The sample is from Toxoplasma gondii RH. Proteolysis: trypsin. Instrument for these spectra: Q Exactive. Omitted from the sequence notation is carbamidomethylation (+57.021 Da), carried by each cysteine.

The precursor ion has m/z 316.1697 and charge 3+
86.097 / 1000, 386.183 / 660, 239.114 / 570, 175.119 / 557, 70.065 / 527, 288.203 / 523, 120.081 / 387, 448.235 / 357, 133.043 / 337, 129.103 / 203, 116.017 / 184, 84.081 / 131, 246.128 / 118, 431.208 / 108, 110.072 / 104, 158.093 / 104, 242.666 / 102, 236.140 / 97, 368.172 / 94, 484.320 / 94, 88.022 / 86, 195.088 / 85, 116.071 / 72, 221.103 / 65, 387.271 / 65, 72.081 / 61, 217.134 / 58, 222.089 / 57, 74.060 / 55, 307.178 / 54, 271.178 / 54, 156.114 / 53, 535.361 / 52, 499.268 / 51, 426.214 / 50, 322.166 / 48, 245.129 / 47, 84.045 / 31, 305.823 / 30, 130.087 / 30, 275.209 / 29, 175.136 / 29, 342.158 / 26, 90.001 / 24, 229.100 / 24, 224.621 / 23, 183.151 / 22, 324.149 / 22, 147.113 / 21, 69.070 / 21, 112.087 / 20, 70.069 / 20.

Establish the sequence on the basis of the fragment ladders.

The 3+ precursor ion, m/z 316.1697, has neutral mass 945.487 Da.

y series, C-terminal residue first, counted from water plus a proton (19.018):
y1 175.119: +156.101 = R
y2 288.203: +113.084 = L/I
y3 448.235: +160.032 = C(+57.02)
Delta (MH+ - last y): 498.26 = a stretch that the mass alone does not identify

b series, read from the N-terminus, beginning at a proton (1.007):
b2 239.114: +238.107 = a gap (could be H + T, in either order)
b3 386.183: +147.069 = F
b4 499.268: +113.085 = L/I
Remaining mass between the last b ion and MH+ - H2O: 429.22 = a stretch that the mass alone does not identify

So far the sequence reads [gap 238.107]FLCLR, with masses in place of the unread parts. Any L could be I.

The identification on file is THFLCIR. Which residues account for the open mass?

238.107 = TH (calculated 238.107)
Total: 945.485 Da calculated, 945.487 Da from the precursor.

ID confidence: very strong, 99%
Fragment annotation: 86.097 imm L/I; 386.183 b3; 239.114 b2; 175.119 y1; 288.203 y2; 120.081 imm F; 448.235 y3; 133.043 imm C(cam); 431.208 y3-NH3; 110.072 imm H; 158.093 y1-NH3; 368.172 b3-H2O; 221.103 b2-H2O; 74.060 a1; 271.178 y2-NH3; 499.268 b4; 224.621 y3++; 112.087 imm R-NH3